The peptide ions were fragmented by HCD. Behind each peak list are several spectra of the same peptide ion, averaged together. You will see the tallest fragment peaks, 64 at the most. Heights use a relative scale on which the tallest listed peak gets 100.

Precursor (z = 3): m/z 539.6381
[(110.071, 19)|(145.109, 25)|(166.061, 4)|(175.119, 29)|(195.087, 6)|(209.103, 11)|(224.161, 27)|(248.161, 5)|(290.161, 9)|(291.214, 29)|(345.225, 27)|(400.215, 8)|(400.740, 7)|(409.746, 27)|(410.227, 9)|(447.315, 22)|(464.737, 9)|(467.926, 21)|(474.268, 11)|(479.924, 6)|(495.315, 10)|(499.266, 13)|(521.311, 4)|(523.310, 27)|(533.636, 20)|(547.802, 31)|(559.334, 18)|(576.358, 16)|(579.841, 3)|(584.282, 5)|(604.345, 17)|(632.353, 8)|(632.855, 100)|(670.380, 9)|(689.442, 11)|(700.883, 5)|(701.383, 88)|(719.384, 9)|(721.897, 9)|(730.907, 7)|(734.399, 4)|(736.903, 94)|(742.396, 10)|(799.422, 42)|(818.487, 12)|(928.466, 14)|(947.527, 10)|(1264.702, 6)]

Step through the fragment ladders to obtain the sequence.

The precursor m/z of 539.6381 at charge 3+ translates to a neutral mass of 1615.892 Da.

The y series is read from the C-terminus and starts from water plus a proton (19.018):
y1 175.119: +156.101 = R
y2 447.315: +272.196 = K(+144.10)
y3 576.358: +129.043 = E
y4 689.442: +113.084 = L/I
y5 818.487: +129.045 = E
y6 947.527: +129.040 = E
y 1264.702: +317.175 = residues left unassigned
MH+ - last y ion: 352.20 = a gap (could be A + H, after taking off the terminal +144.10, in either order)

b fragments, read from the N-terminus, starting with one proton (1.007):
b 410.227: +409.220 = a gap (could be H + Q, after taking off the terminal +144.10, in either order)
b 523.310: +113.083 = L/I
b 670.380: +147.070 = F
b 799.422: +129.042 = E
b 928.466: +129.044 = E

The complement of y 1264.702 lies 57.02 from b 410.227: G

What the steps support is [352.20]GLFEELEK[iTRAQ4plex]R; they leave the rest open. I and L are not distinguished.

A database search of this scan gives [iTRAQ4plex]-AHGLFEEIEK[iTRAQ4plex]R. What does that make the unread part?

352.20 Da is [iTRAQ4plex]-AH, whose residues add up to 352.198.
Whole peptide: calculated 1615.893 Da, measured 1615.892.

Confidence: almost certain, 99%
Fragment matches: 632.855 = y9++ | 701.383 = y10++ | 799.422 = b6 | 547.802 = y7++ | 175.119 = y1 | 224.161 = y2++ | 409.746 = y5++ | 345.225 = y4++ | 523.310 = b4 | 145.109 = intact tag | 447.315 = y2 | 467.926 = y10+++ | 533.636 = p-H2O+++ | 110.071 = imm(H) | 559.334 = y3-NH3 | 604.345 = y8++ | 576.358 = y3 | 928.466 = b7 | 818.487 = y5 | 689.442 = y4 | 474.268 = y6++ | 947.527 = y6 | 495.315 = a4 | 410.227 = b3 | 670.380 = b5 | 721.897 = b10++ | 464.737 = b7++ | 400.215 = b6++ | 400.740 = y5-H2O++ | 1264.702 = y9 | 195.087 = int(HG)